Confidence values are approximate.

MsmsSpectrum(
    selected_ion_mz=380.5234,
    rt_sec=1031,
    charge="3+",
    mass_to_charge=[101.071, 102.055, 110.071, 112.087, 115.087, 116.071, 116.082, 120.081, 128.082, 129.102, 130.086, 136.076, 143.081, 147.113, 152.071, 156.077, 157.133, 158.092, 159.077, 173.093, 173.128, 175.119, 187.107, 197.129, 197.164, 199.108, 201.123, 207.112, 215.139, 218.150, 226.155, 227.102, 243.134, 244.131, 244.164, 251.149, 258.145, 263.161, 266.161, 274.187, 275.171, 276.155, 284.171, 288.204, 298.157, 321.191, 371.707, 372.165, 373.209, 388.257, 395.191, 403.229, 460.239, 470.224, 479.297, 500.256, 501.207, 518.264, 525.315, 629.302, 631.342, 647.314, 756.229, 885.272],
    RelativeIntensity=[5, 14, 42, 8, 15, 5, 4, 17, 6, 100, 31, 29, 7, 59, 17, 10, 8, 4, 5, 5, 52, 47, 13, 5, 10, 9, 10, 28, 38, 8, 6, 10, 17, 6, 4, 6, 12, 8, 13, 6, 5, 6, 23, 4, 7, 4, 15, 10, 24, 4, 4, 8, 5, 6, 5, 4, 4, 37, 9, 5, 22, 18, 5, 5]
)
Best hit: TVATAVSSM(ox)EK
Reliability: 90%
Theoretical neutral mass: 1138.5540 Da
Precursor error: -4.9 ppm
Matched intensity: 34%
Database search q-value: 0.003
Protein match: Uncharacterized protein (AXG93_3271s1390, A0A176VQR5)
Organism: Marchantia polymorpha
Stretches of unproven order: T1-V2, A3-T4, A5-M9
Labelled peaks: y1-H2O (129.102), y1 (147.113), a2 (173.128), y1-NH3 (130.086), b4 (373.209), imm. E (102.055), y2-H2O (258.145), b2 (201.123), y2 (276.155), y9 2+ (470.224), internal ATA (244.131), a3 (244.164)

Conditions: Species of origin: Marchantia polymorpha. The sample: run type: fraction series; material: thallus with rhizoids; pooled conditions: Tak-1, Tak-2, Mpfer-1, Mpmri-1; extract: strong cation exchange fractionation; fraction: SCX fraction 8. Digested with trypsin. Mass spectrometer: Q Exactive Plus. Fragmentation method: HCD.